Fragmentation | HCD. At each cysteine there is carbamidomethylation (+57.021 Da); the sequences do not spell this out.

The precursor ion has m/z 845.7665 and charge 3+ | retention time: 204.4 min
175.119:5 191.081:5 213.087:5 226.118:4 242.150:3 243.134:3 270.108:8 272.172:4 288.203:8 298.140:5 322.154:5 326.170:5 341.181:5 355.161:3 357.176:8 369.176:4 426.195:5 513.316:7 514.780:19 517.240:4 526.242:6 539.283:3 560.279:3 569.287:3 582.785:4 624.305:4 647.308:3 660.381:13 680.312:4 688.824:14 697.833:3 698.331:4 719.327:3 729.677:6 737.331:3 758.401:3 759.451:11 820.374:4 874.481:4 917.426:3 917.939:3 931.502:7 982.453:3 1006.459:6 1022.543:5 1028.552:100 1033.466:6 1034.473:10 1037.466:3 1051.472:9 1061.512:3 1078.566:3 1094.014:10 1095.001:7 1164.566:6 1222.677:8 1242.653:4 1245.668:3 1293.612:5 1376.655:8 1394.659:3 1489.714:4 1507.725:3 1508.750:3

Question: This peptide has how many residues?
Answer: It has 23 residues.

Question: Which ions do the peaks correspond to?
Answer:
* 175.12 = y1 +R
* 272.17 = y2 +P
* 513.32 = y5 +GAL
* 660.38 = y6 +F
* 759.45 = y7 +V
* 874.48 = y8 +D
* 931.50 = y9 +G
* 1028.55 = y10 +P
* 514.78 = y10++
* 1051.47 = b9
* 526.24 = b9++
* 1164.57 = b10 +L
* 582.79 = b10++
* 1293.61 = b11 +E
* 647.31 = b11++
* 1394.66 = b12 +T
* 697.83 = b12++
* 1507.73 = b13 +L
* 298.14 = b3-H2O
* 426.20 = b4-H2O
* 539.28 = b5-H2O
* 1033.47 = b9-H2O
* 517.24 = b9-H2O++
* 1376.66 = b12-H2O
* 688.82 = b12-H2O++
* 1489.71 = b13-H2O
* 242.15 = int(QL)
* 243.13 = int(LE)
* 270.11 = int(PGD)
* 357.18 = int(QLD)
* 369.18 = int(PGDV)
* 698.33 = b12++ isotope

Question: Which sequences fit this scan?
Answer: {"ESVQLDHNQLETLPGDVFGALPR": 0.99}

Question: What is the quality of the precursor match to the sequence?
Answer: The m/z should be 845.7661 in theory, so the error is +0.5 ppm.

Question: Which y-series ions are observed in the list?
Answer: y1, y2, y5, y6, y7, y8, y9 and y10.

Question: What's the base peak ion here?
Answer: Assignment for m/z 1028.552: y10, i.e. the last 10 residues (PGDVFGALPR), charge 1+.

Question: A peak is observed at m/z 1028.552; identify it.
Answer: The peak at m/z 1028.552 is y10: the last 10 residues (PGDVFGALPR), charge 1+.